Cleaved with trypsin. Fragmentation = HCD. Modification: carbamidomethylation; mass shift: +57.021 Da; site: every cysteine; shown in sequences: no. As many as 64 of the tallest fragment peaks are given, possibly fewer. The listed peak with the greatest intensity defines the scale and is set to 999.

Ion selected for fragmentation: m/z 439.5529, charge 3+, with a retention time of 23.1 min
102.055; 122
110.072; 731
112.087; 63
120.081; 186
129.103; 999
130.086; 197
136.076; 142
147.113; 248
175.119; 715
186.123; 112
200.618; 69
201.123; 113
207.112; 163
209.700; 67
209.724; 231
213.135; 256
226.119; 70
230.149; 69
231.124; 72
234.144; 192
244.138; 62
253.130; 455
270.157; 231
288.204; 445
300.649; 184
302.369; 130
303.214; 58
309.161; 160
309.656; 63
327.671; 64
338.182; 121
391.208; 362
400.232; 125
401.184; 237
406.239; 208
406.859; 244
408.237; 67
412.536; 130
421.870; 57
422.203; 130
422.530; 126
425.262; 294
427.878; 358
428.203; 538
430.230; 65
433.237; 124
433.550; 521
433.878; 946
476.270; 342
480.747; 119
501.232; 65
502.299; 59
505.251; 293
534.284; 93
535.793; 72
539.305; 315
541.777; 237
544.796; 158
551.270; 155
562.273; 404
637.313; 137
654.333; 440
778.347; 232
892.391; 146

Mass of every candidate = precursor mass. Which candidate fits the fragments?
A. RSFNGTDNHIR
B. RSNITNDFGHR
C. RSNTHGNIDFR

A
Matches (b and y ions) = 15 for A, 2 for B and 2 for C.

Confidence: firm
Peak labels:
ion	m/z
imm. H	110.072
imm. R-17	112.087
imm. F	120.081
y1	175.119
y3^2	213.135
b2	244.138
b4^2	253.130
y4^2	270.157
y2	288.204
y5^2	327.671
b3	391.208
y3-17	408.237
y3	425.262
prec-18^3	433.550
prec-17^3	433.878
b4	505.251
y4	539.305
b5	562.273
y5	654.333
b7	778.347
b8	892.391